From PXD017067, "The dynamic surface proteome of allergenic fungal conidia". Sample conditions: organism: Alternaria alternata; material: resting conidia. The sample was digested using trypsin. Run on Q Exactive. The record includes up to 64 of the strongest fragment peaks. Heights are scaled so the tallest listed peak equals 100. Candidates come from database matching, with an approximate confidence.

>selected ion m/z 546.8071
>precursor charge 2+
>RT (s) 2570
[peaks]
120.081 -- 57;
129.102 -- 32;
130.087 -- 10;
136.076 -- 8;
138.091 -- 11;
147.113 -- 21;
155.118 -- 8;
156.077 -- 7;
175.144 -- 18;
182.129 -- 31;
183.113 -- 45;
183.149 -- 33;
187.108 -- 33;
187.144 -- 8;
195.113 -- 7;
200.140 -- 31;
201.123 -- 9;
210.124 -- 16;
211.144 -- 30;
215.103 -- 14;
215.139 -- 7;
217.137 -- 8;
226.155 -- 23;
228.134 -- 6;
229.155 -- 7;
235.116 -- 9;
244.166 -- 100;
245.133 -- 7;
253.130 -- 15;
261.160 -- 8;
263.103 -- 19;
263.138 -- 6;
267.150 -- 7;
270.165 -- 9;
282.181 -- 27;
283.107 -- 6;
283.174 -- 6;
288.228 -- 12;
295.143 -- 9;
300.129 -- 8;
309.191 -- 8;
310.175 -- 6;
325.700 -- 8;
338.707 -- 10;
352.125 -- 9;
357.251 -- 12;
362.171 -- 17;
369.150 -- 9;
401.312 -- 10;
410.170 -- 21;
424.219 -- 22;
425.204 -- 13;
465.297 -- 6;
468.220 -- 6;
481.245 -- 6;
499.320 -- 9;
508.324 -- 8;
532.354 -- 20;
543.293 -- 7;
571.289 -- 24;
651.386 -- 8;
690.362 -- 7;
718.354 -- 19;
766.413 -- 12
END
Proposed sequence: QVVDFFLPK (0.99)
Modifications: none
Formula: C54H81N11O13
Calculated mass: 1091.6015 Da
Intensity explained: 46%
Protein match: Small ribosomal subunit protein uS5 (AA0117_g2413, A0A177E3F8)
Position in protein: 74-82
Cleavage: one end was not made by the enzyme
Marked peaks: imm(F) at 120.081 | y1-H2O at 129.102 | y1-NH3 at 130.087 | y1 at 147.113 | a2 at 200.140 | b2-H2O at 210.124 | y2-H2O at 226.155 | b2 at 228.134 | y2 at 244.166 | b3-H2O at 309.191 | b3-NH3 at 310.175 | y3 at 357.251 | internal VDF at 362.171 | internal DFF at 410.170 | b4-H2O at 424.219 | b4-NH3 at 425.204 | b5-H2O at 571.289 | y5 at 651.386 | b6-H2O at 718.354 | y6 at 766.413